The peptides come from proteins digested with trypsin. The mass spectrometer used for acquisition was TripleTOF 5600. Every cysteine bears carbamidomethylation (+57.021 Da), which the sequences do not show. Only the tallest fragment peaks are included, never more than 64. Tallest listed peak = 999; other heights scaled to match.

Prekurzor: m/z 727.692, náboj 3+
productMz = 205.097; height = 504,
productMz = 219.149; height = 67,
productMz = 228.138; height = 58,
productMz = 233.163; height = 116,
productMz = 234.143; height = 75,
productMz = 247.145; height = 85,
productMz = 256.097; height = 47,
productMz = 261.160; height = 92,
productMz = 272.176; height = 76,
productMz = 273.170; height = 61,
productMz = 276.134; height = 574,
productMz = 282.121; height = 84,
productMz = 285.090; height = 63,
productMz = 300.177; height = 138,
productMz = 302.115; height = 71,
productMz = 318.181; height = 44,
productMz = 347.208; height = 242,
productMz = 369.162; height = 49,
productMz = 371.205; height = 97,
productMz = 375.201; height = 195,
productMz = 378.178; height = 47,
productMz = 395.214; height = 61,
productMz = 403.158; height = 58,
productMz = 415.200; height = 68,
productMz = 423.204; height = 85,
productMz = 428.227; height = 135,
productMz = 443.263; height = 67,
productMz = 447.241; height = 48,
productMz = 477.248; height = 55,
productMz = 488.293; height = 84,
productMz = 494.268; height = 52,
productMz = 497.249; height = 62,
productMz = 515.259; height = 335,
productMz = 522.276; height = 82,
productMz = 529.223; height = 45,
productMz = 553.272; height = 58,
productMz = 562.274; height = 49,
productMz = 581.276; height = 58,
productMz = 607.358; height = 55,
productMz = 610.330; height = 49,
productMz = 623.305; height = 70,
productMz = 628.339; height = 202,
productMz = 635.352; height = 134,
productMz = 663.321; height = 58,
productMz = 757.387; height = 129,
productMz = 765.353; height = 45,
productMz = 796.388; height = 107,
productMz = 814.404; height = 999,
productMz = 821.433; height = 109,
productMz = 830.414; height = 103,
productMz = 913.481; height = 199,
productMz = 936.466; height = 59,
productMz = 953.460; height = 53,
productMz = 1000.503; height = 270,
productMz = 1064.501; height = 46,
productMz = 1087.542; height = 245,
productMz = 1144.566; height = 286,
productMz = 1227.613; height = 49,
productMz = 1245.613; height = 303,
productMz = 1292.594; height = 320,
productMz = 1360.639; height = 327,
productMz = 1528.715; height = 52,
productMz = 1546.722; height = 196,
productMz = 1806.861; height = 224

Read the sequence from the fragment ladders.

Precursor (3+) at m/z 727.692: neutral mass 2180.054 Da.

y series read C-terminus first; origin at water plus a proton (19.018):
y2 234.143: +215.125 = a gap consistent with K + S
y3 371.205: +137.062 = H
y4 428.227: +57.022 = G
y5 515.259: +87.032 = S
y6 628.339: +113.080 = L/I
y7 757.387: +129.048 = E
y8 814.404: +57.017 = G
y9 913.481: +99.077 = V
y10 1000.503: +87.022 = S
y11 1087.542: +87.039 = S
y12 1144.566: +57.024 = G
y13 1245.613: +101.047 = T
y14 1360.639: +115.026 = D
y15 1546.722: +186.083 = W
y17 1806.861: +260.139 = a gap consistent with F + L/I, or L/I + M(+15.99)
Last y ion to whole peptide (MH+): 374.20 = a gap of unknown composition

b-ion ladder, read starting at the N-terminus, from a single proton (1.007):
b2 205.097: +204.090 = a gap consistent with F + G
b3 276.134: +71.037 = A
b4 375.201: +99.067 = V
b5 522.276: +147.075 = F
b6 635.352: +113.076 = L/I
b7 821.433: +186.081 = W
b8 936.466: +115.033 = D

Result: {204.090}AVFLWDTGSSVGELSGH{215.125}, incomplete where a mass is shown. L stands for leucine or isoleucine, which have the same mass.

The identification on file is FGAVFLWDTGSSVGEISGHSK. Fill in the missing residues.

Gap 204.090 -> FG (204.090)
Gap 215.125 -> SK (215.127)
Total: 2180.054 Da calculated, 2180.054 Da from the precursor.

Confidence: near certain, 99%
Assignments: b2 205.097 | int. VF-CO 219.149 | int. FL-CO 233.163 | y2 234.143 | int. VF 247.145 | int. FL 261.160 | b3 276.134 | int. SGH 282.121 | int. WD 302.115 | int. AVF 318.181 | a4 347.208 | y3 371.205 | b4 375.201 | int. LWD 415.200 | y4 428.227 | int. FLW 447.241 | y5-H2O 497.249 | y5 515.259 | b5 522.276 | a6 607.358 | y6-H2O 610.330 | y13²⁺ 623.305 | y6 628.339 | b6 635.352 | y7 757.387 | y15-NH3²⁺ 765.353 | y8-H2O 796.388 | y8 814.404 | b7 821.433 | y16²⁺ 830.414 | y9 913.481 | b8 936.466 | y18²⁺ 953.460 | y10 1000.503 | y11 1087.542 | y12 1144.566 | y13-H2O 1227.613 | y13 1245.613 | y14 1360.639 | y15-H2O 1528.715 | y15 1546.722 | y17 1806.861